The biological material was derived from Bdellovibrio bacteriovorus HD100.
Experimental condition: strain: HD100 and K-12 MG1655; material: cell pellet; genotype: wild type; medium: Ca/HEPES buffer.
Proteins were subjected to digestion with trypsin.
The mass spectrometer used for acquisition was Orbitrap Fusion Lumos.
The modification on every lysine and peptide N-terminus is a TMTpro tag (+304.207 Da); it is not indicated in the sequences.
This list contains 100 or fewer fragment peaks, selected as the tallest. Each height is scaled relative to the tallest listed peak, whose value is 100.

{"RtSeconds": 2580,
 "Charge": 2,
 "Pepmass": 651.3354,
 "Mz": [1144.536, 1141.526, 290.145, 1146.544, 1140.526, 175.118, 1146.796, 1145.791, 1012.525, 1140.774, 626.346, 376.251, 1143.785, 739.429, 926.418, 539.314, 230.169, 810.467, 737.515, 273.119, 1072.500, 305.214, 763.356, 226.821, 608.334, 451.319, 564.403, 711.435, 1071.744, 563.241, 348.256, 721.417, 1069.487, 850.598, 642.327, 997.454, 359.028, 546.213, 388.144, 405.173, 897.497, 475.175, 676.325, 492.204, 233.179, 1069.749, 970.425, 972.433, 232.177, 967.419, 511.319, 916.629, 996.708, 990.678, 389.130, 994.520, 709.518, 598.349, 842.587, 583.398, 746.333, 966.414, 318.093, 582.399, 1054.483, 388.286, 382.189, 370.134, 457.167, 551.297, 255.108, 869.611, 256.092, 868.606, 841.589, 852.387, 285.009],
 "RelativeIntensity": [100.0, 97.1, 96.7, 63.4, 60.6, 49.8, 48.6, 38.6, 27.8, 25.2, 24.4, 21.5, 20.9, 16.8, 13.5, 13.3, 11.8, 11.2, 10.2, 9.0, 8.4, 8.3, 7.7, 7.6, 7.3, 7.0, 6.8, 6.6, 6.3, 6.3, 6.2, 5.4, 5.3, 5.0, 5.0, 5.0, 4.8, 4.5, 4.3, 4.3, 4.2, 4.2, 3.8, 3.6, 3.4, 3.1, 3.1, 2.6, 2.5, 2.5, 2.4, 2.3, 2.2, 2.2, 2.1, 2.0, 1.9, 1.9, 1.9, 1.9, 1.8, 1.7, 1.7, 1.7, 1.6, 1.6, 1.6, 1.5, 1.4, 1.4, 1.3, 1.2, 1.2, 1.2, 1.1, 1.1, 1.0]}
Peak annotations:
ion	m/z
y1	175.118
y2	290.145
y3	405.173
y4	492.204
y5	563.241
y6	676.325
y7	763.356
y8	926.418
b1	376.251
b2	539.314
b3	626.346
b4	739.429
b5	810.467
b6	897.497
b7	1012.525
y2-NH3	273.119
y3-NH3	388.144
y4-NH3	475.175
y5-NH3	546.213
y7-NH3	746.333
b3-H2O	608.334
b4-H2O	721.417
b7-H2O	994.520
a1	348.256
a2	511.319
a3	598.349
a4	711.435
parent-H2O++	642.327
int. SDD	318.093
int. ASDD	389.130
tag ion	305.214
ID: AYSIASDDR (near certain, 99%)
PTMs: only the fixed ones
Chemical formula: C49[13C]7H89N13[15N]2O20
Theoretical neutral mass: 1300.6584 Da
Share of listed intensity explained: 39%
Bonds covered: 8 of 8
Protein match: Phenol 2-monooxygenase (Bd2437, Q6MKF7)
Residues: 58-66
Organism: Bdellovibrio bacteriovorus
Residues the ladder does not order: none